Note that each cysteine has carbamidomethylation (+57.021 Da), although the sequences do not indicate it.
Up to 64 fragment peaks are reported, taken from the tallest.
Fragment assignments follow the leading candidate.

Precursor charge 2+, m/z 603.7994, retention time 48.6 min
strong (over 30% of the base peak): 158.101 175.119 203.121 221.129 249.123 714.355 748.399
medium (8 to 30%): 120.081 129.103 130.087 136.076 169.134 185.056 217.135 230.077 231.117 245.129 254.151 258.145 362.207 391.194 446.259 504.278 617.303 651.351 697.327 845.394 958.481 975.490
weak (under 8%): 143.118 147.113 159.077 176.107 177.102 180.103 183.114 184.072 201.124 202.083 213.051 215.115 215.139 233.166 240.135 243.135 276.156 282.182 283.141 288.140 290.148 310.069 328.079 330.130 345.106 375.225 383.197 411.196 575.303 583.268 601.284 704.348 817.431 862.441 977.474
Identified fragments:
| m/z | ion |
|---|---|
| 175.119 | y1 |
| 617.303 | y5 |
| 714.355 | y6 |
| 845.394 | y7 |
| 958.481 | y8 |
| 249.123 | b2 |
| 362.207 | b3 |
| 697.327 | y6-NH3 |
| 231.117 | b2-H2O |
| 221.129 | a2 |
| 283.141 | int. PGQ |
| 411.196 | int. PGQQ |
| 120.081 | immonium F |
Top candidate: TFIMPGQQER
Chance of being right: 0.99
Calculated mass: 1205.5863 Da
Precursor error: -1.7 ppm
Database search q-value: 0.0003
Protein match: Amidophosphoribosyltransferase (purF, B4EZF1)
Order not fixed by the main ion series: T1-F2, G6-E9
Probably mixed in: NDDNPFITDR (2+), giving b2 230.077, y2 290.148, b3 345.106, y3 391.194, y4 504.278, y5 651.351, y6 748.399, y7 862.441, y8 977.474

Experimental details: Organisms in this study: Candida albicans and Proteus mirabilis HI4320. Recorded for this sample: strain: HI4320; medium: KBM cell culture medium; treatment: none (unconditioned medium); time: 5 h. The proteins were cleaved with trypsin. MS/MS acquired on Q Exactive HF.